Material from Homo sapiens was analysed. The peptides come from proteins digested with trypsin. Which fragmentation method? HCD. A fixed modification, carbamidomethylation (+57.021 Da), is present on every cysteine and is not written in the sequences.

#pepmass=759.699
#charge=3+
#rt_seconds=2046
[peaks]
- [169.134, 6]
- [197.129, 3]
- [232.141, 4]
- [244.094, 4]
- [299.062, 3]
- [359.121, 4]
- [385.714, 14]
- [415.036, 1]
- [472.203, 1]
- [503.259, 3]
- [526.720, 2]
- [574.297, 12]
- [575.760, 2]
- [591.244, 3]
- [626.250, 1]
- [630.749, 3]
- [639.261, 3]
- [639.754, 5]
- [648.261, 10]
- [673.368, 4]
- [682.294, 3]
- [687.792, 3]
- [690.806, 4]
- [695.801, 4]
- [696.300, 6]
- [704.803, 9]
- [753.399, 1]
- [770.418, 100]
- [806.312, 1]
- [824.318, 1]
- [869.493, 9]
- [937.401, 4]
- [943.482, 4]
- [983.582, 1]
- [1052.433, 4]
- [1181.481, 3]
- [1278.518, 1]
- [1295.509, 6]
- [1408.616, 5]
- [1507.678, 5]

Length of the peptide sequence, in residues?
Its length is 21 residues.

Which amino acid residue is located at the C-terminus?
R, arginine.

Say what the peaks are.
y2 232.14
y5 503.26
y6 574.30
y7 673.37
y8 770.42
y8^2+ 385.71
y9 869.49
b7 824.32
b8 937.40
b9 1052.43
b9^2+ 526.72
b10 1181.48
b10^2+ 591.24
b11 1295.51
b11^2+ 648.26
b12 1408.62
b12^2+ 704.80
b13 1507.68
y8-17 753.40
b7-18 806.31
b11-18^2+ 639.26
b11-17^2+ 639.75
b12-18^2+ 695.80
b12-17^2+ 696.30
internal-VP-28 169.13
internal-VP 197.13
internal-EN 244.09
internal-DEN 359.12
internal-ENLD 472.20

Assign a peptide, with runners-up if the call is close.
EEHQGENLDENLVPVAAAEGR - very strong

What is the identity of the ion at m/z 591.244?
What appears at m/z 591.244 is b10^2+, namely the first 10 residues (EEHQGENLDE), charge 2+.

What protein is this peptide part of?
E3 ubiquitin-protein ligase AMFR (AMFR, Q9UKV5), residues 392 to 412.

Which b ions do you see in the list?
b7, b8, b9, b10, b11, b12 and b13.